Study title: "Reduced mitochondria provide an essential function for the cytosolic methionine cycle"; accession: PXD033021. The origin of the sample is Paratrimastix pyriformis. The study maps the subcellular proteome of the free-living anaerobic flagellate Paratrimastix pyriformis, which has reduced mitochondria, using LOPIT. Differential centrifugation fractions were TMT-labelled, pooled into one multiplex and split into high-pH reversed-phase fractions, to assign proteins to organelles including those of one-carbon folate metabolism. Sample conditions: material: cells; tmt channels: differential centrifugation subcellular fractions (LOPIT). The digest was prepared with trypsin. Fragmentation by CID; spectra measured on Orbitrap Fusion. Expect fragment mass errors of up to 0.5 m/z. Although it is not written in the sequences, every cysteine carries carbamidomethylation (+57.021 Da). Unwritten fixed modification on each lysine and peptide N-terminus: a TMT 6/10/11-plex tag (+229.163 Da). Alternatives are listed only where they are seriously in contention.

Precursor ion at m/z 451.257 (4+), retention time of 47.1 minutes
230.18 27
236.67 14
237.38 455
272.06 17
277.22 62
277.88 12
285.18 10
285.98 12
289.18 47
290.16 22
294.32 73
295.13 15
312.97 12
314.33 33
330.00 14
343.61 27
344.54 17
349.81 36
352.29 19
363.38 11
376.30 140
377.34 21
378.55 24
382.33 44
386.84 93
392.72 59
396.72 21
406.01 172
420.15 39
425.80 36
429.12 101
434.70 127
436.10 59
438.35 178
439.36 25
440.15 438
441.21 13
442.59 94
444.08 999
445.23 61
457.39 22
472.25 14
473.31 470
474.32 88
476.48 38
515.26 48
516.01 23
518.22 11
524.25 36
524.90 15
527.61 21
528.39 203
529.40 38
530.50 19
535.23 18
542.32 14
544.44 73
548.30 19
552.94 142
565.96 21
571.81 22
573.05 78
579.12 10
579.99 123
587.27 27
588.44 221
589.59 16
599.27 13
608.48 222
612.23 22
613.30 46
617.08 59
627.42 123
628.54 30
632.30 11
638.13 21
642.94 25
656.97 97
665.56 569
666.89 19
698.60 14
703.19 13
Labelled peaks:
237.38: y2^2+
376.30: y1
377.34: y1 iso1
406.01: b11^3+
444.08: b12^3+
457.39: b3
473.31: y2
474.32: y2 iso1
528.39: b4
529.40: b4 iso1
552.94: y8^2+
588.44: y9^2+
608.48: b11^2+
627.42: b5
628.54: b5 iso1
665.56: b12^2+
Top hit: IGGAVAGHHDANPK
Certainty: 0.99
Modifications: only the fixed ones
Chemical formula: C73[13C]8H130N22[15N]2O22
Monoisotopic mass: 1801.0001 Da
Share of listed intensity explained: 58%
Bonds covered: 7 of 13
Protein match: U3 small nucleolar RNA-associated protein 11 (PAPYR_10212, A0ABQ8UAC1)
Organism: Paratrimastix pyriformis
Measured neutral mass: 1800.999 Da
Order not fixed by the main ion series: I1-G3, G7-A11